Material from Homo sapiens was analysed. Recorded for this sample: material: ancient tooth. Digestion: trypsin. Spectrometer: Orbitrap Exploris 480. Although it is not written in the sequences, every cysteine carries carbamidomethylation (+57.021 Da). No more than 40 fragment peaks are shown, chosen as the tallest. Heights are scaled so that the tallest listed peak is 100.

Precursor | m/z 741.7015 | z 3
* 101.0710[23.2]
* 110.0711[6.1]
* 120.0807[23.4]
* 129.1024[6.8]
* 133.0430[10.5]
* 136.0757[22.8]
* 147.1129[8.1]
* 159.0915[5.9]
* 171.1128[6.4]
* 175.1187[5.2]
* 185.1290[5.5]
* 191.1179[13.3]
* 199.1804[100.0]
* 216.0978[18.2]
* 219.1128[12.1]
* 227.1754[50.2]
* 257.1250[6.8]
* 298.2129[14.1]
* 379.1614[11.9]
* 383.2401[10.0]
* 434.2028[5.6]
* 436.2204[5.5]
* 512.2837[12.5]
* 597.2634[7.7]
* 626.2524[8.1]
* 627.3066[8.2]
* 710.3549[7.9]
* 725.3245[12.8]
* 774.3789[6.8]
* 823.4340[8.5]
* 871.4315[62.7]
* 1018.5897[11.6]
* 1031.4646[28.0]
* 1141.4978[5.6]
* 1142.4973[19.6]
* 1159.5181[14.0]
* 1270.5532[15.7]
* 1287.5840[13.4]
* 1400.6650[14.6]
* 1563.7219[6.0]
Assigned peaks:
  147.1129 y1+
  383.2401 y3+
  512.2837 y4+
  627.3066 y5+
  774.3789 y6+
  871.4315 y7+
  436.2204 y7++
  1031.4646 y8+
  1159.5181 y9+
  1287.5840 y10+
  1400.6650 y11+
  1563.7219 y12+
  227.1754 b2+
  298.2129 b3+
  823.4340 b7+
  129.1024 y1-H2O+
  1142.4973 y9-NH3+
  1270.5532 y10-NH3+
  199.1804 a2+
  185.1290 internal IA
  191.1179 internal AF-CO
  216.0978 internal SQ
  219.1128 internal AF
  257.1250 internal QQ
  379.1614 internal SQY
  434.2028 internal AFSQ
  725.3245 internal PFDEHV
  101.0710 imm. Q
  110.0711 imm. H
  120.0807 imm. F
  133.0430 imm. C(cam)
  136.0757 imm. Y
Peptide call: LIAFSQYLQQCPFDEHVK
How sure: very high, 99%
Mods: only the fixed ones
Precursor mass error: -0.2 ppm
Bonds covered: 13 of 17
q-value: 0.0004
Protein match: Albumin (ALB, P02769)
Position in protein: 48-65
Protein's organism: Bos taurus